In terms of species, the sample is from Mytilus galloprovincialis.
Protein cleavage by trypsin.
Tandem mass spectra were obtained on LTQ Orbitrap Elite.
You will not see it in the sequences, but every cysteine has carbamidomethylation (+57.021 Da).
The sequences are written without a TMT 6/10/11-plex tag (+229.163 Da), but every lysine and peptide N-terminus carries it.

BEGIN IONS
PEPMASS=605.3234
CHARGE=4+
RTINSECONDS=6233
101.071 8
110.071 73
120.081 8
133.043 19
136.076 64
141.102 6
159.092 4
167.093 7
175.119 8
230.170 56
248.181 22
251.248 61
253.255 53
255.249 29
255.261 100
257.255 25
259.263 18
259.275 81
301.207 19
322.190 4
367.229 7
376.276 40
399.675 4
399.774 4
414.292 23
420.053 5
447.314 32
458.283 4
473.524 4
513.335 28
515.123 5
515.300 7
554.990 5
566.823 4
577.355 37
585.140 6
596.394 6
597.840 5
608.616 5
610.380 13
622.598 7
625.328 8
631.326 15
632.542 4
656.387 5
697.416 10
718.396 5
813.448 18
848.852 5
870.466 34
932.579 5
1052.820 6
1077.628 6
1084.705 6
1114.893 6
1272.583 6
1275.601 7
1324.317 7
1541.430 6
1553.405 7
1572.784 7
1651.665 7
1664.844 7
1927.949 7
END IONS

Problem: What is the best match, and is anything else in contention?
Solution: HFLADGHEIALCQSYAK
How sure: 0.99

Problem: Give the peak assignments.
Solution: 376.276 -> y1 +K, 447.314 -> y2 +A, 610.380 -> y3 +Y, 697.416 -> y4 +S, 367.229 -> b1 +H, 813.448 -> b5, 870.466 -> b6 +G, 625.328 -> b9++ +HEI, 101.071 -> Q immonium, 110.071 -> H immonium, 120.081 -> F immonium, 133.043 -> C(cam) immonium, 136.076 -> Y immonium, 230.170 -> tag ion

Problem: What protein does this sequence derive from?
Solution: Aspartate aminotransferase (MGAL_10B071831, A0A8B6G9A0), residues 261 to 277.

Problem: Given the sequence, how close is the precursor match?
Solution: From the calculated m/z, 605.3215, an error of +3.2 ppm follows.

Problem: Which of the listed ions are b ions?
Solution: b1, b5, b6 and b9.